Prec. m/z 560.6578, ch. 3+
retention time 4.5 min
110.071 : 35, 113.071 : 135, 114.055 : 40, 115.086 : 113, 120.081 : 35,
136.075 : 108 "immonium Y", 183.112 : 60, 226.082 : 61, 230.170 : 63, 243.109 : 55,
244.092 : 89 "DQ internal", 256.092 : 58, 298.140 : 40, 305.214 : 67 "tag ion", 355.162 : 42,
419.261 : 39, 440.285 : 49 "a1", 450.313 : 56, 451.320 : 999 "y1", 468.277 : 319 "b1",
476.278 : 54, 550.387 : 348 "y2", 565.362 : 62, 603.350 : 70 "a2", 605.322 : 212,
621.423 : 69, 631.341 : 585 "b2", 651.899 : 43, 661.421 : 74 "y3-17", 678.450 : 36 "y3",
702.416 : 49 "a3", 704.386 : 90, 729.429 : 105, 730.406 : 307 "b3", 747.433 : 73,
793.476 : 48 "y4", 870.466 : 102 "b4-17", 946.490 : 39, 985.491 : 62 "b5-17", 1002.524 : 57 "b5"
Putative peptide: (+304.21)-YYVR(+0.98)DQVK(+304.21)
Probability correct: 90%
PTMs: a TMTpro tag on the N-terminus, citrullination on R4 and a TMTpro tag on K8; Chemical formula: C65[13C]14H124N14[15N]4O21; Monoisotopic mass: 1678.9540 Da; Precursor mass error: -1.4 ppm; Matched intensity: 68%; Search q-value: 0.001; Protein match: SEC14-like protein 2 (SEC14L2, O76054); Position in protein: 268-275; Measured neutral mass: 1678.952 Da; Stretches of unproven order: none

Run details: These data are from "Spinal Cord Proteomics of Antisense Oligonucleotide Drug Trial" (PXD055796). Origin (species): Homo sapiens. Experimental condition: run type: fraction series; material: spinal cord tissue; extract: high-pH reversed-phase peptide fraction; fraction: 87. The proteins had been digested by trypsin. Mass spectrometer: Orbitrap Astral. Fragmentation method: HCD.